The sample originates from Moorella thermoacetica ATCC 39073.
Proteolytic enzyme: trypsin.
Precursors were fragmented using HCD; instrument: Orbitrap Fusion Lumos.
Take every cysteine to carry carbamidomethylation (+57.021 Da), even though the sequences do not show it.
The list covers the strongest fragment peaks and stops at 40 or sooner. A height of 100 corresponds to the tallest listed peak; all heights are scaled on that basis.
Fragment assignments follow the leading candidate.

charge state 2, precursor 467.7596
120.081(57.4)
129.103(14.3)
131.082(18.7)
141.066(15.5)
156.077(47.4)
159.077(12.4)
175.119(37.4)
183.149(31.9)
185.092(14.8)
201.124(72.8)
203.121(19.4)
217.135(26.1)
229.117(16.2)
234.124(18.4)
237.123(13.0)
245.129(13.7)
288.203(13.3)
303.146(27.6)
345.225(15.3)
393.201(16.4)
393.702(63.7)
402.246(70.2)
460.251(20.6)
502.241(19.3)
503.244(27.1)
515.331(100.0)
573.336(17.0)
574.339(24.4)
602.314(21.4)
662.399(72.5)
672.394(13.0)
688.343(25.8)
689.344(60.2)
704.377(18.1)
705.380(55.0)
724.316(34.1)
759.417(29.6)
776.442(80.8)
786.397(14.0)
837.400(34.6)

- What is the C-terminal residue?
  It is arginine (R).

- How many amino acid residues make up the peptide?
  The peptide has 8 residues.

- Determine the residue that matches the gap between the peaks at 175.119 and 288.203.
  Here the gap is 113.084, a match for leucine or isoleucine (L/I) with its residue mass of 113.084.

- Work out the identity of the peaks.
  175.119 [y1], 288.203 [y2], 402.246 [y3], 515.331 [y4], 662.399 [y5], 776.442 [y6], 159.077 [b2], 759.417 [y6-NH3], 141.066 [b2-H2O], 131.082 [a2], 120.081 [immonium F]

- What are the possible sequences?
  GTNFLNLR - almost certain

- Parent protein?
  Imidazole glycerol phosphate synthase subunit HisF (hisF, Q2RGW2), residues 20 to 27; number of other genes with the same peptide: 1.

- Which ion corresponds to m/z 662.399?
  m/z 662.399 corresponds to y5, i.e. the last 5 residues (FLNLR), charge 1+.